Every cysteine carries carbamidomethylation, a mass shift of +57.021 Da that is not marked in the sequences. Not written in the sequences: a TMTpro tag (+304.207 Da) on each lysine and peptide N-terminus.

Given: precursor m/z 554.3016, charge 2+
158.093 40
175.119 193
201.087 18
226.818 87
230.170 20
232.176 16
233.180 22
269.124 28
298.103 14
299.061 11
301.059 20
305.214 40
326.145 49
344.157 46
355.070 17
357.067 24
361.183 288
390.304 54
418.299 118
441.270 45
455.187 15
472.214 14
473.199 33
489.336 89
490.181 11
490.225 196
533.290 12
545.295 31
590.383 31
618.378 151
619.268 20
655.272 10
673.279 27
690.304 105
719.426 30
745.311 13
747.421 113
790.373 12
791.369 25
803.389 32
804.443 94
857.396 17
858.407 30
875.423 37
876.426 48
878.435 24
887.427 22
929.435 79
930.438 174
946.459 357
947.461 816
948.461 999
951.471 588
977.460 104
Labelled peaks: y_1 +R (175.119), y_3 +GQ[Deamidated] (361.183), y_4 +E (490.225), y_5 +E (619.268), y_6 +A (690.304), b_1 +I (418.299), b_2 +A (489.336), b_3 +E (618.378), b_4 +E (747.421), b_5 +G (804.443), y_1-NH3 (158.093), y_3-NH3 (344.157), y_4-H2O (472.214), y_4-NH3 (473.199), y_6-NH3 (673.279), a_1 (390.304), a_3 (590.383), a_4 (719.426), precursor-H2O²⁺ (545.295), cleaved tag (305.214)
Plausible peptides:
1. IAEEGQ[Deamidated]R (very likely, 95%)
PTMs: deamidation on Q6
Molecular formula: C40[13C]7H79N11[15N]2O17
Mass error: -0.5 ppm
Bonds covered: 6 of 6
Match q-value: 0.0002
Order not shown by the fragments: none

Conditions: Protease for the digest: trypsin. Mass spectrometer: Orbitrap Fusion Lumos.